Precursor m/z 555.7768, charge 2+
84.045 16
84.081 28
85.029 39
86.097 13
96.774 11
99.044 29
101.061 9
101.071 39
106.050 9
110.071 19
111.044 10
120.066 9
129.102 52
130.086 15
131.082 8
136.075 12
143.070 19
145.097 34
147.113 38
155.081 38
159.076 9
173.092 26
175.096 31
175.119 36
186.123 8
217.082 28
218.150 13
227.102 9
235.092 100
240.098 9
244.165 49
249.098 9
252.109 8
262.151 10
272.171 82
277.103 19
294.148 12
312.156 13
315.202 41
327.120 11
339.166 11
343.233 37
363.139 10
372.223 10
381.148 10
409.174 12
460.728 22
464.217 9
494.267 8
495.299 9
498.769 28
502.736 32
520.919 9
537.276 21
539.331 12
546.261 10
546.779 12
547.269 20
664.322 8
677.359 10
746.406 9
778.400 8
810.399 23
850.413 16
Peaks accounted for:
147.113 y1 +K
294.148 y2 +M[Oxidation]
494.267 y4 +TV
810.399 y7 +STQ
173.092 b2 +TA
129.102 y1-H2O
130.086 y1-NH3
746.406 y7-CH4SO
460.728 y8-H2O++
155.081 b2-H2O
145.097 a2
84.045 imm Q-NH3
84.081 imm K-NH3
101.071 imm Q
Rank 1: TAQSTQTVM[Oxidation]K
Estimated probability: 99%
Modified residues: oxidation on M9; Precursor error: +0.3 ppm; Share of listed intensity explained: 27%; Bonds covered: 5 of 9; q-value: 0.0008; Neutral mass: 1109.539 Da; Termini: one end was not made by the enzyme

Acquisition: Digestion protease: trypsin. Instrument used: Q Exactive. Fragmentation used: HCD.